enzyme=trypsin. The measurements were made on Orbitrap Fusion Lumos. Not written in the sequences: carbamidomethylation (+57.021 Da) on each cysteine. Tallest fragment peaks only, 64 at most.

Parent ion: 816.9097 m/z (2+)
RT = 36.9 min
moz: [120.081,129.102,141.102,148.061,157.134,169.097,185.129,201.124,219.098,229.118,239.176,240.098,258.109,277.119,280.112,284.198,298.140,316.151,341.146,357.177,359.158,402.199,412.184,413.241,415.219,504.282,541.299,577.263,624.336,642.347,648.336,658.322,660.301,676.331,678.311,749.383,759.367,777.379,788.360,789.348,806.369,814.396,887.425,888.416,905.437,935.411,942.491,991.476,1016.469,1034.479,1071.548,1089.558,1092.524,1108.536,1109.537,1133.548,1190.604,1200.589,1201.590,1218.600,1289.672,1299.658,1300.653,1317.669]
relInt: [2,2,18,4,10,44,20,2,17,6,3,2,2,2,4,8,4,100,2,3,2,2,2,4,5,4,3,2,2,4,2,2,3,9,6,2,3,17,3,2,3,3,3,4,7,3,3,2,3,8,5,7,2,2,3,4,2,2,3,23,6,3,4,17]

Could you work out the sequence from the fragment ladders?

Given a precursor m/z of 816.9097 and a charge of 2+, the neutral mass equals 1631.805 Da.

The y-ion series, read from the C-terminus, with a start of 19.018 (water plus a proton):
y1 148.061: +129.043 = E
y2 219.098: +71.037 = A
y3 316.151: +97.053 = P
y4 415.219: +99.068 = V
y 991.476: +576.257 = an unread stretch
y 1092.524: +101.048 = T
Intact peptide (MH+) less the final y ion: 540.29 = an unread stretch

Series: b; read from: N-terminus; start: a proton (1.007):
b2 185.129: +184.122 = a mass that would fit A + L/I
b3 284.198: +99.069 = V
b4 413.241: +129.043 = E
b5 541.299: +128.058 = Q
b6 642.347: +101.048 = T
b8 814.396: +172.049 = a mass that would fit D + G
b9 942.491: +128.095 = K
b10 1089.558: +147.067 = F
b11 1218.600: +129.042 = E
b12 1317.669: +99.069 = V
From the final b ion to the whole peptide (MH+ minus water): 297.13 = an unread stretch

Reading, N- to C-terminus: (184.122 Da)VEQT(172.049 Da)KFEVPAE (unresolved stretches are given as masses).

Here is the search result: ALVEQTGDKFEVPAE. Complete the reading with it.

Gap 184.122 -> AL (184.121)
Gap 172.049 -> GD (172.048)
Its calculated mass is 1631.804 Da, and the precursor gives 1631.805.

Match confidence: 99%
Identified fragments:
| m/z | ion |
|---|---|
| 120.081 | immonium F |
| 141.102 | int. PA-CO |
| 148.061 | y1 |
| 157.134 | a2 |
| 169.097 | int. PA |
| 185.129 | b2 |
| 201.124 | int. VE-CO |
| 219.098 | y2 |
| 229.118 | int. VE |
| 240.098 | int. EQ-H2O |
| 258.109 | int. EQ |
| 277.119 | int. FE |
| 284.198 | b3 |
| 298.140 | y3-H2O |
| 316.151 | y3 |
| 341.146 | int. EQT-H2O |
| 357.177 | int. VEQ |
| 359.158 | int. EQT |
| 402.199 | int. TGDK |
| 413.241 | b4 |
| 415.219 | y4 |
| 504.282 | int. KFEV |
| 541.299 | b5 |
| 624.336 | b6-H2O |
| 642.347 | b6 |
| 814.396 | b8 |
| 942.491 | b9 |
| 991.476 | y9 |
| 1071.548 | b10-H2O |
| 1089.558 | b10 |
| 1092.524 | y10 |
| 1190.604 | a11 |
| 1200.589 | b11-H2O |
| 1218.600 | b11 |
| 1289.672 | a12 |
| 1299.658 | b12-H2O |
| 1300.653 | b12-NH3 |
| 1317.669 | b12 |